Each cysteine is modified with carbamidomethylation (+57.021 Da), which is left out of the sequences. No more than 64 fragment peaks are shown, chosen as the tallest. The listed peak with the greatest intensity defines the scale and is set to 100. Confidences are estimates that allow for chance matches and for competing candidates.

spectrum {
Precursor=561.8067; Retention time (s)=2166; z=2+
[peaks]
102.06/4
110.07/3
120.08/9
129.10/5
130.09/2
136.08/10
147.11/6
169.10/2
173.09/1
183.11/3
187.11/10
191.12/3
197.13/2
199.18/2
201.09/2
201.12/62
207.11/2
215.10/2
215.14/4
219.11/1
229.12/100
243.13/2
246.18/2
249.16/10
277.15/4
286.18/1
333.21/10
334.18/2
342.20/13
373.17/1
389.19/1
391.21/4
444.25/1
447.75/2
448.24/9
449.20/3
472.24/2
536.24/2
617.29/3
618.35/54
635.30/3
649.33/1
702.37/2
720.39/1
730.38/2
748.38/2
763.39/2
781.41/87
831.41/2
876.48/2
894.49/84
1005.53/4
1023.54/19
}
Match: VEIYGLDSVK (99%)
Monoisotopic mass: 1121.5968 Da; Precursor mass error: +1.8 ppm; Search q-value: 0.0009; Neutral mass: 1121.599 Da; Cleavage: one end was not made by the enzyme; Order not fixed by the main ion series: G5-L6
Assignments: 102.06 = imm E, 129.10 = y1-H2O, 130.09 = y1-NH3, 136.08 = imm Y, 147.11 = y1, 169.10 = internal SV-H2O, 187.11 = internal SV, 201.12 = a2, 215.14 = internal EI-CO, 229.12 = b2, 243.13 = internal EI, 246.18 = y2, 249.16 = internal IY-CO, 277.15 = internal IY, 333.21 = y3, 334.18 = internal IYG, 342.20 = b3, 373.17 = internal GLDS, 391.21 = y7 2+, 447.75 = y8 2+, 448.24 = y4, 449.20 = internal YGLD, 618.35 = y6, 763.39 = y7-H2O, 781.41 = y7, 876.48 = y8-H2O, 894.49 = y8, 1005.53 = y9-H2O, 1023.54 = y9

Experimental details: Instrument and fragmentation method: Orbitrap Fusion ETD, HCD. No biological sample was used; the peptides were synthesised.